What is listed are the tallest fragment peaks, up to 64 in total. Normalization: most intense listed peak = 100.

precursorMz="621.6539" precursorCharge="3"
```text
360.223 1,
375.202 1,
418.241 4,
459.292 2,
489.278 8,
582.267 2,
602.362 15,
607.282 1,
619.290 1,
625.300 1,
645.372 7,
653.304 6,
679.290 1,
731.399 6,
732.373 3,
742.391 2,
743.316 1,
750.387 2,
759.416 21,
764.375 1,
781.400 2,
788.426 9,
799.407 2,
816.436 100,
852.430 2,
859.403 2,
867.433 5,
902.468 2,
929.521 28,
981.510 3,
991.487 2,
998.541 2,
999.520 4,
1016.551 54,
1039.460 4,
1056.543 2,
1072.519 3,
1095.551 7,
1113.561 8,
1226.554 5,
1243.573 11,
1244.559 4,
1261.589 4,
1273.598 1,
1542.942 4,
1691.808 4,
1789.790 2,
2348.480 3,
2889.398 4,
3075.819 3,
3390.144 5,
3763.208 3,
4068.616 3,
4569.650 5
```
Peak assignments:
ion	m/z
y4	418.241
y5 +A	489.278
y6 +L	602.362
y7 +E	731.399
y8 +G	788.426
y9 +N	902.468
y10 +P	999.520
y11 +G	1056.543
y12 +G	1113.561
b6	750.387
b12	1261.589
y10-H2O	981.510
y12-H2O	1095.551
b5-H2O	619.290
b6-H2O	732.373
b12-H2O	1243.573
b12-NH3	1244.559
Sequence: YIMTQLGGPNGELAAATR (confident, 99%)
Formula: C80H131N23O26S; Monoisotopic mass: 1861.9356 Da; Cleavages seen: 9 of 17; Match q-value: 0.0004; Neutral mass: 1861.940 Da; Residues whose order the peaks leave open: Y1-L6, A15-R18

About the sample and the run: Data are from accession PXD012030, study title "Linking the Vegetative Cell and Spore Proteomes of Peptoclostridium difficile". In terms of species, the sample is from Clostridioides difficile 630. Conditions of this sample: strain: 630; method: 15N metabolic labelling; ZIC-HILIC fractionation; nanoLC FT-ICR MS/MS. Proteolysis was carried out with trypsin.